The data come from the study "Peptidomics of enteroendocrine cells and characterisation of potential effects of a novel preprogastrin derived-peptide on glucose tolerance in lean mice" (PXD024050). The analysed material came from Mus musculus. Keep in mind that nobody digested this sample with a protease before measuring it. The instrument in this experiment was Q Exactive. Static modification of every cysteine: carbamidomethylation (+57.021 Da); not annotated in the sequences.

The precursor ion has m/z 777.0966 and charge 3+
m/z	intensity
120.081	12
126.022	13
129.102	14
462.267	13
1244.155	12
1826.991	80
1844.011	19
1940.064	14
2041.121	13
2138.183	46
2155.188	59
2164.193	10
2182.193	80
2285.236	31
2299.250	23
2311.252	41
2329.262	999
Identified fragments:
p	2329.26
y15-NH3	1826.99
y18	2155.19
y18-NH3	2138.18
y15	1844.01
y16-NH3	1940.06
y17-NH3	2041.12
Imm-F	120.08
b19	2164.19
Possible peptides:
#1 SSPTIPSRLYSLLFRRTSTF (0.60)
#2 something unlisted (0.40)
Observed mass: 2328.268 Da